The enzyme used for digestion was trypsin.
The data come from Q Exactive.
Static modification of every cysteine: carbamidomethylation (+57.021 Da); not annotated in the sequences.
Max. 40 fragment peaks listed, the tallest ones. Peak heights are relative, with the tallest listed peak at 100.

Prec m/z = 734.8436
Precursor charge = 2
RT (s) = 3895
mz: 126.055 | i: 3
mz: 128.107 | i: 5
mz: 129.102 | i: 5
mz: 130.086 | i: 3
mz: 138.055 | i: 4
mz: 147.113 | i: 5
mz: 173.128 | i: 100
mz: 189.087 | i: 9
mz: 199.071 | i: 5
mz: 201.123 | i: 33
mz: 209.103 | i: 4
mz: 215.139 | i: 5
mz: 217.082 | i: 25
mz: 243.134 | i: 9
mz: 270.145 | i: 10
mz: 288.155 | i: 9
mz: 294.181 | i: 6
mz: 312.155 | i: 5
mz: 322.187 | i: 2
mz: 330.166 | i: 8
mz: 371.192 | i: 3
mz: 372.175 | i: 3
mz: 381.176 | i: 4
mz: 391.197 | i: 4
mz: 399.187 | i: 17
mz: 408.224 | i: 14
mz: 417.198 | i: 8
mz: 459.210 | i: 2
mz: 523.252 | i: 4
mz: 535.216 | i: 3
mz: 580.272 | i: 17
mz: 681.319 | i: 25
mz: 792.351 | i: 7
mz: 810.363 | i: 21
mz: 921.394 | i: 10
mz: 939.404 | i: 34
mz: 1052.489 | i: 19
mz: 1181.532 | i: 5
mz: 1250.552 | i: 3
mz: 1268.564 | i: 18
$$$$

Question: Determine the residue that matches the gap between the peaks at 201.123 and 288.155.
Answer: Difference 87.032, in line with serine (S) (residue mass 87.032).

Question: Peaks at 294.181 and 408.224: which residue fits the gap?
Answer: For a gap of 114.043, the match is asparagine (N), with residue mass 114.043.

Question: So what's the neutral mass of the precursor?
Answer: Result 1467.673 Da; calc: (m/z − 1.00728) × 2.

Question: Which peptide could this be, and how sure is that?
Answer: SISEIEETGDNFK (confidence 99%)

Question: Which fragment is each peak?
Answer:
y1-H2O	129.102
y1-NH3	130.086
y1	147.113
a2	173.128
int. SE-CO	189.087
int. SE-H2O	199.071
b2	201.123
int. EI-CO	215.139
int. SE	217.082
int. EI	243.134
b3-H2O	270.145
b3	288.155
y2	294.181
int. ISE-H2O	312.155
int. ISE	330.166
int. EIE	372.175
y3-NH3	391.197
b4-H2O	399.187
y3	408.224
b4	417.198
int. SEIE	459.210
y4	523.252
y5	580.272
y6	681.319
y7-H2O	792.351
y7	810.363
y8-H2O	921.394
y8	939.404
y9	1052.489
y10	1181.532
y11-H2O	1250.552
y11	1268.564

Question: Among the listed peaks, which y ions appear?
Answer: y1, y2, y3, y4, y5, y6, y7, y8, y9, y10 and y11.

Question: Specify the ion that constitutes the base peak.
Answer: It is a2 at m/z 173.128: the first 2 residues (SI), charge 1+, minus CO.

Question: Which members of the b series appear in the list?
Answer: b2, b3 and b4.

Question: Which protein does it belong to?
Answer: Fatty acid-binding protein, liver-type (LOC127375274, A0A8C4E6M4), residues 37 to 49; number of other genes with the same peptide: 1.